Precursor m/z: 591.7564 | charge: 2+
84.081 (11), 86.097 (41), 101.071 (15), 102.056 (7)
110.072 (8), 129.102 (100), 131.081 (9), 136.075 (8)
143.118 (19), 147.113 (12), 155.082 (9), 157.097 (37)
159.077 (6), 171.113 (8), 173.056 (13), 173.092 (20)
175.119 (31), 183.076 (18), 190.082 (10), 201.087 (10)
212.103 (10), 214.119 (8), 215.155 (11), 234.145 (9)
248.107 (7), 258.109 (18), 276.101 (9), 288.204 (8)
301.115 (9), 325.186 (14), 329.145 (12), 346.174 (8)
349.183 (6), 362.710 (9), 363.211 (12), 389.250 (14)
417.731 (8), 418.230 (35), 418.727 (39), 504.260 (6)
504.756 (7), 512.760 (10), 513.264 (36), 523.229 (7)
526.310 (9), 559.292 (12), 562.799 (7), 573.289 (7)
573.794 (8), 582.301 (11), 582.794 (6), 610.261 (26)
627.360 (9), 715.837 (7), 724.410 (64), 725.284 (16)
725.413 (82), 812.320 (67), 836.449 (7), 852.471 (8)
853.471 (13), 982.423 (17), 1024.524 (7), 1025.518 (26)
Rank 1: EAGLSDSC[Propionamide]SSR (prob. 90%)
Molecular formula: C44H75N15O21S; Theoretical neutral mass: 1181.4983 Da; Mass error: -0.0 ppm; Bond coverage: 8 of 10; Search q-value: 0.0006; Species: Ectocarpus siliculosus; Neutral mass: 1181.498 Da
Explained peaks: 175.119 [y1], 349.183 [y3], 523.229 [y4], 610.261 [y5], 725.284 [y6], 812.320 [y7], 982.423 [y9], 201.087 [b2], 258.109 [b3], 183.076 [b2-H2O], 102.056 [a1], 173.092 [a2], 86.097 [L/I immonium]

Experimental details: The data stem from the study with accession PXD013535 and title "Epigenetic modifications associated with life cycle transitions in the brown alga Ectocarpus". The sample is from Ectocarpus siliculosus. Recorded for this sample: strain: Ec32; material: histones from isolated nuclei; extract: acid-extracted histones, SDS-PAGE gel band, protease digest. The digestion used trypsin. Recorded with HCD fragmentation (instrument: Q Exactive HF-X).